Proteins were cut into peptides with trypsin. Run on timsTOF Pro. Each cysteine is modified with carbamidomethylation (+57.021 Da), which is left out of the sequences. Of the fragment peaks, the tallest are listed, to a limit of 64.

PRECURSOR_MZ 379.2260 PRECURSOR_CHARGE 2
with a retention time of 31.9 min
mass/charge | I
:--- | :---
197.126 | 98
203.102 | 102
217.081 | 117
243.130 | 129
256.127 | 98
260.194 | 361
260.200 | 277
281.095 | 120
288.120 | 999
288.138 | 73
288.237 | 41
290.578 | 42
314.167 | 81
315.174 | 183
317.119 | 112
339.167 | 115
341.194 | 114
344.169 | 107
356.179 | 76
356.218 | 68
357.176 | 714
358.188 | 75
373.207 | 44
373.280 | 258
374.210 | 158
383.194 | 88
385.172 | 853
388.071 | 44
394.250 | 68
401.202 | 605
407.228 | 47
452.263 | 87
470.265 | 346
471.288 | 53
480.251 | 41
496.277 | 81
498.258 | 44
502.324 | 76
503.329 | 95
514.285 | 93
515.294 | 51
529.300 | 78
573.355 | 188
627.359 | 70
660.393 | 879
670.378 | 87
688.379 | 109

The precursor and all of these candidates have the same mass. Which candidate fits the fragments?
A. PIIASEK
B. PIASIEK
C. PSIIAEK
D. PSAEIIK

D, PSAEIIK. Counting the matched b and y ions gives 1 for A, 1 for B, 2 for C and 8 for D.

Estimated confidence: 95%
Annotation: 256.13: b3, 260.19: y2, 288.12: internal SAE, 356.22: internal EII, 357.18: a4, 373.28: y3, 385.17: b4, 401.20: internal SAEI, 480.25: b5-H2O, 498.26: b5, 502.32: y4, 573.36: y5, 660.39: y6